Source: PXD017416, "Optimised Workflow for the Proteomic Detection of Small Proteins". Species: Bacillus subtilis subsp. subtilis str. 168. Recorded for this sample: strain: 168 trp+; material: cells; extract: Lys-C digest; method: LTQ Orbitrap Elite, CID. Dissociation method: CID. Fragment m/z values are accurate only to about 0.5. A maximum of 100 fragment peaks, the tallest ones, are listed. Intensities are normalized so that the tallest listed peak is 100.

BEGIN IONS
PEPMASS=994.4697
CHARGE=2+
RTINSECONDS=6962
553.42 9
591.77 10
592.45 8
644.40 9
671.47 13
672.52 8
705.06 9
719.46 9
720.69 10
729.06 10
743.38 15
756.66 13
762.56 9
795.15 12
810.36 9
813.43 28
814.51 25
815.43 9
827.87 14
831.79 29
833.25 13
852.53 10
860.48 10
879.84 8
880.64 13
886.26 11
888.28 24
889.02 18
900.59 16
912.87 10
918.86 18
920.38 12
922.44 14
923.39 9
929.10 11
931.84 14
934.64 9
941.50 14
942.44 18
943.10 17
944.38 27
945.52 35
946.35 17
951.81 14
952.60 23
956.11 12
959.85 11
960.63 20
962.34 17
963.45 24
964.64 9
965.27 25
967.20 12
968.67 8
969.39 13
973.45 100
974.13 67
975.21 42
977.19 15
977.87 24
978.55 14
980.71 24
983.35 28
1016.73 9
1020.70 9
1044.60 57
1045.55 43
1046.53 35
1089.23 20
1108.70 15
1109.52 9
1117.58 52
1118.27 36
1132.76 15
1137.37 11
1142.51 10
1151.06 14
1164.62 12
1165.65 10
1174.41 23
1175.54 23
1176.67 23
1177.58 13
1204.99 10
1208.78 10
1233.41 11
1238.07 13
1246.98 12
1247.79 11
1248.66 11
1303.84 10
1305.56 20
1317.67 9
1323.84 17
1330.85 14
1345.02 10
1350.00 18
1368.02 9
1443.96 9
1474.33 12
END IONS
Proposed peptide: [+43.0058]-GEVVNEAAMPDLTDDQLK (very weak)
Neutral mass: 1986.925 Da
Peak labels:
671.47	b6+
719.46	y6+
813.43	b8+
944.38	b9+
1044.60	y9+
1045.55	y9+ isotope
1317.67	y12+